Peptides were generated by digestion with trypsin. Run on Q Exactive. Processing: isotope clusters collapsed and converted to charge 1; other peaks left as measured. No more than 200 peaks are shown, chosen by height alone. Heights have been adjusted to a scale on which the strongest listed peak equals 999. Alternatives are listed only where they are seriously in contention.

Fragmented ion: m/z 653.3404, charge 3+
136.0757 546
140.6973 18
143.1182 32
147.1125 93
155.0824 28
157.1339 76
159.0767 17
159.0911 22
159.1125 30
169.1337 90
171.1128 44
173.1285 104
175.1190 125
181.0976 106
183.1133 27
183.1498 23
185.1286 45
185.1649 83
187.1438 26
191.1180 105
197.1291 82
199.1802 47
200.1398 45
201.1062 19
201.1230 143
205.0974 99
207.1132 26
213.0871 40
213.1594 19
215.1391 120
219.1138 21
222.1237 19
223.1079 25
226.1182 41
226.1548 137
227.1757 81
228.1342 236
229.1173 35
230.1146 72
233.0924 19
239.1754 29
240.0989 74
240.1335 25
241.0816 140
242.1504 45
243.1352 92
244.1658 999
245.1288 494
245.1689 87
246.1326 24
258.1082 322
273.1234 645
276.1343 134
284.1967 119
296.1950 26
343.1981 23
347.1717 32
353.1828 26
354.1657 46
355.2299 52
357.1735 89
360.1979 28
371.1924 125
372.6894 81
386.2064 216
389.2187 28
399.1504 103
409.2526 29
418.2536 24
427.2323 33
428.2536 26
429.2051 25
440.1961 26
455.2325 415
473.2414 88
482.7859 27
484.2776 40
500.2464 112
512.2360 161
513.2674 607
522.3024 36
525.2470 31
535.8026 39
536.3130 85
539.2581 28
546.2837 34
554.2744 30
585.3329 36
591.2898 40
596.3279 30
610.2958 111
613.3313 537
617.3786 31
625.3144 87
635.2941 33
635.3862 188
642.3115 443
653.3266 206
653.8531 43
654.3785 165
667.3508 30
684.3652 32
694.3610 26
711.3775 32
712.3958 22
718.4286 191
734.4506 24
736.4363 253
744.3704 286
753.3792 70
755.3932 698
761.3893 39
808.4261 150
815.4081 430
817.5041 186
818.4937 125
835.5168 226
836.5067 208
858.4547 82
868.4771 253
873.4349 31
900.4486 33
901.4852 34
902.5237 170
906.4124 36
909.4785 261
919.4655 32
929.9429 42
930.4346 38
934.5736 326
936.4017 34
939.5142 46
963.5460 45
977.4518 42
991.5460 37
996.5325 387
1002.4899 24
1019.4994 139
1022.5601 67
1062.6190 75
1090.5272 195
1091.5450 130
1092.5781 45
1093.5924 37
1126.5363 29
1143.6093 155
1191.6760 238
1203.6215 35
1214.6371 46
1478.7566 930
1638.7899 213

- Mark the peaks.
  y1: 147.1125
b2-17: 226.1182
y2-18: 226.1548
internal GAI: 242.1504
y2: 244.1658
y2+i: 245.1689
internal DAA: 258.1082
internal AFG: 276.1343
internal AFGA: 347.1717
internal DAAI: 371.1924
b7(2+): 372.6894
internal KDAA: 386.2064
internal FGAI: 389.2187
internal EGPD: 399.1504
b4: 429.2051
b5: 500.2464
y5: 513.2674
a6: 585.3329
b6: 613.3313
y6: 642.3115
b7: 744.3704
y7: 755.3932
b8: 815.4081
y8: 868.4771
y9: 939.5142
y10: 996.5325
b10: 1019.4994
b11: 1090.5272
y11: 1143.6093
b12: 1203.6215
y12: 1214.6371

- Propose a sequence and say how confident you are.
  NKDAAIMAFGAILEGPDPK - firm

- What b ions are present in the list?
  b4, b5, b6, b7, b8, b10, b11 and b12.

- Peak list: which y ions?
  y1, y2, y5, y6, y7, y8, y9, y10, y11 and y12.

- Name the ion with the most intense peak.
  That's y2 at m/z 244.1658, in other words the last 2 residues (PK), charge 1+.

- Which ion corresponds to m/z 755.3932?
  At m/z 755.3932 the ion is y7, which denotes the last 7 residues (LEGPDPK), charge 1+.